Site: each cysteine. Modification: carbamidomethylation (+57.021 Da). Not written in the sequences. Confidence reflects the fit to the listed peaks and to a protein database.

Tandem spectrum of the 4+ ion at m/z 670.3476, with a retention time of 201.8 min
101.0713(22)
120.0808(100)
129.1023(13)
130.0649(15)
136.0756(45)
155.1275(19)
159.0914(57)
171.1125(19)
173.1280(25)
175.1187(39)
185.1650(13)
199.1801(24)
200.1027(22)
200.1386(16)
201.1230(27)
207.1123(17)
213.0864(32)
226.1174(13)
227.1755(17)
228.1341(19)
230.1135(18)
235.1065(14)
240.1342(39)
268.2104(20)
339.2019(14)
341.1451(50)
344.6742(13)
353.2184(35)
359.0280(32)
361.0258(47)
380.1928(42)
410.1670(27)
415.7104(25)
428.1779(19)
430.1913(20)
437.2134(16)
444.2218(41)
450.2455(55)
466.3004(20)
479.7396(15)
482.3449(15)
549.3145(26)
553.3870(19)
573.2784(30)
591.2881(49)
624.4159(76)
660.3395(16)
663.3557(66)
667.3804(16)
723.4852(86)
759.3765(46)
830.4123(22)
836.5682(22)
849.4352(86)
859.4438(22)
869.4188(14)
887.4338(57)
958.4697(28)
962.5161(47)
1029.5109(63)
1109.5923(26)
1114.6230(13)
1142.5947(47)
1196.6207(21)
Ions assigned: {"175.12": "y(1)", "450.25": "y(3)", "549.31": "y(4)", "663.36": "y(5)", "849.44": "y(6)", "962.52": "y(7)", "1109.59": "y(8)", "1196.62": "y(9)", "380.19": "b(5)", "437.21": "b(6)", "591.29": "b(8)", "759.38": "b(10)", "830.41": "b(11)", "887.43": "b(12)", "958.47": "b(13)", "1029.51": "b(14)", "1142.59": "b(15)", "573.28": "b(8)-H2O", "869.42": "b(12)-H2O", "859.44": "a(12)", "200.10": "internal AAG", "207.11": "internal SF-CO", "213.09": "internal PD", "226.12": "internal PGA", "235.11": "internal SF", "240.13": "internal PAA", "341.15": "internal PDQ", "353.22": "internal AALP", "428.18": "internal PDQS", "101.07": "imm. Q", "120.08": "imm. F", "159.09": "imm. W"}
Suggested sequence: PGPGAGPGPAAGAALPDQSFLWNVFQR
Match confidence: 0.99
Formula: C123H180N34O34
Calculated mass: 2677.3401 Da
Explained intensity: 60%
Bond coverage: 17 of 26
Species: Homo sapiens
Order not fixed by the main ion series: P1-A5, P7-G8, P9-A10, P16-Q18, F25-Q26

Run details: Taxon: Homo sapiens. Recorded for this sample: material: breast tumour tissue (FFPE) spiked with super-SILAC mix. Enzyme: trypsin. Fragmented by HCD.